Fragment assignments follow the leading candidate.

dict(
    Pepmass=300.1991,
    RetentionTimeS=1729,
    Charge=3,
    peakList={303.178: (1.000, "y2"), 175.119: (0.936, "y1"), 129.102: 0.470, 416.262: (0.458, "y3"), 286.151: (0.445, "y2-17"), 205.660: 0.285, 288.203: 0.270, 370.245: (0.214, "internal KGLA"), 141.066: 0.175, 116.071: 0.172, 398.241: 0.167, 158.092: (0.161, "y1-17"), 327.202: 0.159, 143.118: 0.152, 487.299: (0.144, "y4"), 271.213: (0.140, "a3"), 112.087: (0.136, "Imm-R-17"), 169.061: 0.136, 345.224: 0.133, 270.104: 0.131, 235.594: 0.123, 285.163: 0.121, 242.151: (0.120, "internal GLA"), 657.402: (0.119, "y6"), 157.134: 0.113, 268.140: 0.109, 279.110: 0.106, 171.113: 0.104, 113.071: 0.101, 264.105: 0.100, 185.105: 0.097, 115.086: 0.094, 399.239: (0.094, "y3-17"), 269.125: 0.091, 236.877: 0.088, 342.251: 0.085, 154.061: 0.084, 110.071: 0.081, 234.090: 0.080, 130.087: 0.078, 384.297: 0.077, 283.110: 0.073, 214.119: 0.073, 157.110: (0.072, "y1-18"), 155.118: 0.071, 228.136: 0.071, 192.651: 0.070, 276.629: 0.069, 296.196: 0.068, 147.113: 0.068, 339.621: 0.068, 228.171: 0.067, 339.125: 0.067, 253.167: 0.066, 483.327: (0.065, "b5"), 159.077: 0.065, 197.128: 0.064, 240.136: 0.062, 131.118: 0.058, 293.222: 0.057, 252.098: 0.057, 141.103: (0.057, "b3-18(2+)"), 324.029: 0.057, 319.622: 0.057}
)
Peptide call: LKGLALQR
Probability correct: 0.98
Competing matches: nothing close
PTMs: none | Formula: C40H75N13O10 | Bond coverage: 5 of 7 | From protein: Spectrin alpha chain, non-erythrocytic 1 (SPTAN1, G1T346) | Order taken from the database: L1-K2, G3-L4

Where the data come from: In terms of species, the sample is from Oryctolagus cuniculus. Brain-derived extracellular vesicles were isolated from young rabbits with tuberculous meningitis (Mycobacterium tuberculosis infection) and from age-matched uninfected controls. Label-free proteomics compared the EV protein content between infected and uninfected animals, with 5 animals per group. Brain tissue EVs isolated by differential centrifugation and size exclusion chromatography; SDS solubilization, trypsin/LysC digestion, C18 desalting; nanoLC-MS/MS on Orbitrap Exploris 240, 110 min gradient, label-free. Proteolytic enzyme: trypsin. Which instrument? Orbitrap Exploris 240.